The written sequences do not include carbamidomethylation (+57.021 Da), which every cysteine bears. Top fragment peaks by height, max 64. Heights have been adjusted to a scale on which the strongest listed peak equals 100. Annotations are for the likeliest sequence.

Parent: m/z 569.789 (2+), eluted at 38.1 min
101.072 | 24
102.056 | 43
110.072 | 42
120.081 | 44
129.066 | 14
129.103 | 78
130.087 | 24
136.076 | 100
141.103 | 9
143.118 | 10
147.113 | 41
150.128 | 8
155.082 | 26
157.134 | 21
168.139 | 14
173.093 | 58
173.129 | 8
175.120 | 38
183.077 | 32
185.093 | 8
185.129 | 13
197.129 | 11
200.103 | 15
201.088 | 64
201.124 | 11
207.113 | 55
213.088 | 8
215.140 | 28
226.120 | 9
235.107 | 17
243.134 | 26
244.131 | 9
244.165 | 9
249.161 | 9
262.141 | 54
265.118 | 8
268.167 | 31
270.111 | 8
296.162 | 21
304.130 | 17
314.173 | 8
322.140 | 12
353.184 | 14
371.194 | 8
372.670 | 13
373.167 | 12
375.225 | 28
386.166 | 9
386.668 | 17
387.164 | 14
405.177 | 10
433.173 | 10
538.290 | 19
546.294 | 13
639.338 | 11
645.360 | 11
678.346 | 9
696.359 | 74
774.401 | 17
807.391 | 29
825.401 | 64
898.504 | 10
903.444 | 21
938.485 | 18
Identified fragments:
mz,ion
136.076,imm Y
129.103,y1-H2O
696.359,y6
201.088,b2
825.401,y7
173.093,a2
262.141,y2
102.056,a1
147.113,y1
183.077,b2-H2O
807.391,y7-H2O
215.140,internal IE-CO
375.225,y3
243.134,internal IE
130.087,y1-NH3
157.134,internal AI-CO
296.162,b3-H2O
538.290,y4
938.485,y8
304.130,internal GTY-H2O
185.129,internal AI
322.140,internal GTY
639.338,y5
678.346,y6-H2O
244.131,y2-H2O
265.118,internal TY
371.194,internal AIEG
314.173,b3
First choice: EAIEGTYIDK
Match confidence: very strong, 99%
Explained intensity: 60% | Source protein: Small ribosomal subunit protein uS17 (RPS11, P62280) | Order not fixed by the main ion series: E1-A2

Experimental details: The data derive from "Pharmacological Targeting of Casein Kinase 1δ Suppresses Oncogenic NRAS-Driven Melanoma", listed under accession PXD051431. Sample from Homo sapiens. The study asks how oncogenic NRAS Q61 mutants are stabilised in melanoma and identifies CK1δ and the deubiquitinase USP46 as regulators. Tandem affinity purification coupled to mass spectrometry was used to find interactors of FLAG-S-tagged NRAS Q61R and USP46, compared with an empty vector control, in melanoma cells. The proteins were cleaved with trypsin. The measurements used Q Exactive as the mass spectrometer and HCD for fragmentation.